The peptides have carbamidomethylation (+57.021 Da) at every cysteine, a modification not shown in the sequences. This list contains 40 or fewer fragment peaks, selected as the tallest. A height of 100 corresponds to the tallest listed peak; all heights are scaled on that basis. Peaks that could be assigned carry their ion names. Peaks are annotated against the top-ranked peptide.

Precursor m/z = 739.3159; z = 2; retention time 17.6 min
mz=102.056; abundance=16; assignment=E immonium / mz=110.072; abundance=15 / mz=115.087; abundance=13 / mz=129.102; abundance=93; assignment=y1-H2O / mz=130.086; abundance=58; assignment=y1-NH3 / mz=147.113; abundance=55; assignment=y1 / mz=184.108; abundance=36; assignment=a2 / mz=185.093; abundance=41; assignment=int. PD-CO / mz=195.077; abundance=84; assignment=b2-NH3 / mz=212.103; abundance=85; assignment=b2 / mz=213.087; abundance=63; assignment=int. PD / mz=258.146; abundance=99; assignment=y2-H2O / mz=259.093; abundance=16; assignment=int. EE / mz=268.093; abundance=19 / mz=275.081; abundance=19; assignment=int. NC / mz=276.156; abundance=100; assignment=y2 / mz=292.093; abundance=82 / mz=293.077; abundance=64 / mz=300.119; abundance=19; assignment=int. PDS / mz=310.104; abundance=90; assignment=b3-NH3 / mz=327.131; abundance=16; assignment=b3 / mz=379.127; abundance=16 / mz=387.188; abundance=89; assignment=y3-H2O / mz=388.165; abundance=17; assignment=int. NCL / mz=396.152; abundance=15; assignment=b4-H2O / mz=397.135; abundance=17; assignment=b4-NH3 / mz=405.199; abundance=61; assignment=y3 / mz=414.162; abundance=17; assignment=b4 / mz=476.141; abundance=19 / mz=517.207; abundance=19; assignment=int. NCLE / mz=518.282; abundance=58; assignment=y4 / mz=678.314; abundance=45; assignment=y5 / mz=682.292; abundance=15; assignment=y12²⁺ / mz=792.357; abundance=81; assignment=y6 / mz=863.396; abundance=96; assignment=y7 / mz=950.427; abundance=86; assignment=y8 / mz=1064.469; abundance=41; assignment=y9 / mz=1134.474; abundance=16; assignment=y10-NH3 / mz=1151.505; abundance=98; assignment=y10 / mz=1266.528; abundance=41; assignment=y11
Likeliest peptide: NPDSNSANCLEEK
How sure: high
Mods: only the fixed ones
Formula: C57H92N18O26S
Error: +1.5 ppm
Matched intensity: 88%
From protein: Serglycin (SRGN, P10124)

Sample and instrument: The biological material was derived from Homo sapiens. Acquired with HCD fragmentation.